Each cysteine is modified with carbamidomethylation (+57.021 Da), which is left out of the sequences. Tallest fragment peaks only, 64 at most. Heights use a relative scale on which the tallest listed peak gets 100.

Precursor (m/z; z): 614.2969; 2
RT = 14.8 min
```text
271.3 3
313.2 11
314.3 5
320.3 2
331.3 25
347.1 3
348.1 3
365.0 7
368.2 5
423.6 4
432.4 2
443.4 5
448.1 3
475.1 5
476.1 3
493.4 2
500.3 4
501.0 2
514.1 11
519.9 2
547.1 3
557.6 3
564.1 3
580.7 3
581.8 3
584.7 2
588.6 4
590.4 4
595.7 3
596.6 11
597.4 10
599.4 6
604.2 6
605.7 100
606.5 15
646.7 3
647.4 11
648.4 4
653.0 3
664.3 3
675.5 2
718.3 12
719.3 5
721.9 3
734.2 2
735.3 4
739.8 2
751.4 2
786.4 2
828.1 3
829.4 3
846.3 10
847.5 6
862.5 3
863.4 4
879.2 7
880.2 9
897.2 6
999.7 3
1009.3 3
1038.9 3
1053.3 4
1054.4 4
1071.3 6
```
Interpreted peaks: y2-H2O at 313.2, y2 at 331.3, b3-H2O at 347.1, b3 at 365.0, b4-H2O at 475.1, y8^2 at 514.1, b5-NH3 at 547.1, b5 at 564.1, b6-NH3 at 604.2, p-H2O^2 at 605.7, y5 at 664.3, y6-NH3 at 718.3, y6-NH3 iso1 at 719.3, y6 at 735.3, y7-NH3 at 846.3, y7-NH3 iso1 at 847.5, y7 at 863.4, b8-H2O at 879.2, b8-NH3 at 880.2, b8 at 897.2, y8-NH3 at 1009.3, b9 at 1053.3
Candidates:
#1 NSYQAGFERR (confidence 99%)
PTMs: none
Monoisotopic mass: 1226.5792 Da
Mass error: +0.0 ppm
Cleavages seen: 6 of 9
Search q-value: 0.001
Protein: NADPH-glutathione reductase (C8U37_10558, A0A2T5IMX3)
Residues: 96-105
Stretches of unproven order: N1-S2, G6-E8

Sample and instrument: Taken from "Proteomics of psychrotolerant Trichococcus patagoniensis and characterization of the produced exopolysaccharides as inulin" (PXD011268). The sample was sourced from Trichococcus patagoniensis. Sample details: strain: DSM 18806T; material: cells; treatment: growth at 30 °C; extract: French press lysate, in-gel tryptic digest; fraction: gel slice b. Protease: trypsin. The measurements used LTQ Orbitrap as the mass spectrometer and CID for fragmentation. Fragment tolerance: 0.5 m/z.